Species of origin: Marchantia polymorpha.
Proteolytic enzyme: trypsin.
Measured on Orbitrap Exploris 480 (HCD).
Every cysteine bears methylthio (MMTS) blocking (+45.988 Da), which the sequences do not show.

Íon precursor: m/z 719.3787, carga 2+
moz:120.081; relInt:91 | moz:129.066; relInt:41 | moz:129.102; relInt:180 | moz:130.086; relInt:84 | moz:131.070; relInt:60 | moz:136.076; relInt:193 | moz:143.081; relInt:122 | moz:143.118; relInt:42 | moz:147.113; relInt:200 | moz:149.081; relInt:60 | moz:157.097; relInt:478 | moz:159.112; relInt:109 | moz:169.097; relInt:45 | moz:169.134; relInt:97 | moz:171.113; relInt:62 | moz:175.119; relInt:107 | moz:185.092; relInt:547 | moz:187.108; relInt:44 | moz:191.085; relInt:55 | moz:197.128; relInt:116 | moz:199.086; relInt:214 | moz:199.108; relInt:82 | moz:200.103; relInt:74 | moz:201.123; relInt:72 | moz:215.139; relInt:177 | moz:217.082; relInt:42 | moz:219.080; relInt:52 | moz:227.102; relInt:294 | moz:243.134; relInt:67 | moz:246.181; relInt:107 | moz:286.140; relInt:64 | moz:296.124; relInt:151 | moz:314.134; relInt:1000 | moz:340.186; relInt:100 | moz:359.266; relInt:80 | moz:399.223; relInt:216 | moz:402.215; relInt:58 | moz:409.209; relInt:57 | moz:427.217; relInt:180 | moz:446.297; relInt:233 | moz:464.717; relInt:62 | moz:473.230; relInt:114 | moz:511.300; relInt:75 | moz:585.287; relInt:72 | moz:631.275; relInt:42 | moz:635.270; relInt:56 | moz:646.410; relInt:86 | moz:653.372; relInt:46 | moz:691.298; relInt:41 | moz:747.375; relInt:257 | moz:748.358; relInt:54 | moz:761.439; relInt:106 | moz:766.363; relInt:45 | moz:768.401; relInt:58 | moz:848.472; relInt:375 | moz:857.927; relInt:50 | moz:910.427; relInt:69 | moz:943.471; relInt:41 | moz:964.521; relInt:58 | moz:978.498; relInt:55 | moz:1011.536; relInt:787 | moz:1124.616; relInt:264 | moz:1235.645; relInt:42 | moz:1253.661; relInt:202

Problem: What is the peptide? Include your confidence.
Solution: SPEIYSDTVSLVK (confidence 99%)

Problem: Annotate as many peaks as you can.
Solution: 147.113 is y1, 246.181 is y2, 359.266 is y3, 446.297 is y4, 646.410 is y6, 761.439 is y7, 848.472 is y8, 1011.536 is y9, 1124.616 is y10, 1253.661 is y11, 185.092 is b2, 314.134 is b3, 427.217 is b4, 129.102 is y1-H2O, 130.086 is y1-NH3, 1235.645 is y11-H2O, 296.124 is b3-H2O, 409.209 is b4-H2O, 157.097 is a2, 286.140 is a3, 399.223 is a4, 159.112 is internal VS-CO, 169.097 is internal VS-H2O, 187.108 is internal VS, 199.108 is internal PE-CO, 201.123 is internal TV, 215.139 is internal EI-CO, 217.082 is internal DT, 227.102 is internal PE, 243.134 is internal EI, 340.186 is internal PEI, 136.076 is Imm-Y